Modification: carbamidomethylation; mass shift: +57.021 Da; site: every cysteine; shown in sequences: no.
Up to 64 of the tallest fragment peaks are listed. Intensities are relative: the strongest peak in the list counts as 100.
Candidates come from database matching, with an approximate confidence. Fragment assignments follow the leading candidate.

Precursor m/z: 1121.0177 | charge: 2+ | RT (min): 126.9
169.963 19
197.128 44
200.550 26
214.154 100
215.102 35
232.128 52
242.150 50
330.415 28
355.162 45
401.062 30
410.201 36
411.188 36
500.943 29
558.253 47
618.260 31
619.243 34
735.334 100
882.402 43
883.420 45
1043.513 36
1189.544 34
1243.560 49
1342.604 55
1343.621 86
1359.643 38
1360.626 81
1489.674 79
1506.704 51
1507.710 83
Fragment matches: y7 = 735.334; a2 = 214.154; b14 isotope = 1507.710; y13-NH3 = 1360.626; b14-NH3 = 1489.674; b13-NH3 = 1342.604; y2 = 232.128; b14 = 1506.704; b2 = 242.150; b5-NH3 = 558.253; y8 = 882.402; b13 = 1359.643; b4-H2O = 410.201; b4-NH3 = 411.188; y2-NH3 = 215.102
Call: QIADFMASTSHAVFPTSSMNV
ID confidence: very likely
PTMs: none
Mass error: -1.5 ppm
Matched intensity: 62%
Backbone bonds with an ion: 4 of 20
Protein: Beta-adducin (ADD2, P35612)
Precursor neutral mass: 2240.021 Da
Residues the ladder does not order: Q1-I2, A3-V13, P15-M19, N20-V21

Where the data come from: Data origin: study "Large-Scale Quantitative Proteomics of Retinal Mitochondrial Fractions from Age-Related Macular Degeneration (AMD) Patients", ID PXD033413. Sample origin: Homo sapiens. Protease: trypsin. Source instrument: Orbitrap Fusion Lumos.